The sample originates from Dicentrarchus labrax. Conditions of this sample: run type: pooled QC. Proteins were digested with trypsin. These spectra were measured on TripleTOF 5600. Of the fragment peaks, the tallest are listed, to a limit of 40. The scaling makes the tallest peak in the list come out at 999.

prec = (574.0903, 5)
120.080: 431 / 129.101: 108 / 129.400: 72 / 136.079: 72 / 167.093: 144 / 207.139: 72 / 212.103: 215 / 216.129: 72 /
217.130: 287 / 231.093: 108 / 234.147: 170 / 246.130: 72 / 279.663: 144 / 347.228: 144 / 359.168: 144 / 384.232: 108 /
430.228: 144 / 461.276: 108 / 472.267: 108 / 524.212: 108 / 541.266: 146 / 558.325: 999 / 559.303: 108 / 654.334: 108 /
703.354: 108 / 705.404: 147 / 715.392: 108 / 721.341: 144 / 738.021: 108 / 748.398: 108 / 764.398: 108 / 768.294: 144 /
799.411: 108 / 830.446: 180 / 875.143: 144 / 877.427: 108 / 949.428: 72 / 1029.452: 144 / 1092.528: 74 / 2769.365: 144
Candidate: PFGNTHNNFKLNYKVEEEFPNLSK
How sure: probable
Formula: C131H192N34O39 | Monoisotopic mass: 2865.4086 Da | Mass error: +2.3 ppm | Explained intensity: 53% | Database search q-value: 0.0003 | Source protein: creatine kinase (ckma, A0A8C4GJ74) | Location: 2-25
Fragment assignments:
imm F	120.080
y1-H2O+	129.101
int(PN)	212.103
a2+	217.130
y2+	234.147
y5++	279.663
y3+	347.228
y4+	461.276
y5+	558.325
y6+	705.404
b18+++	721.341
b9+	1029.452
y9+	1092.528
y23+	2769.365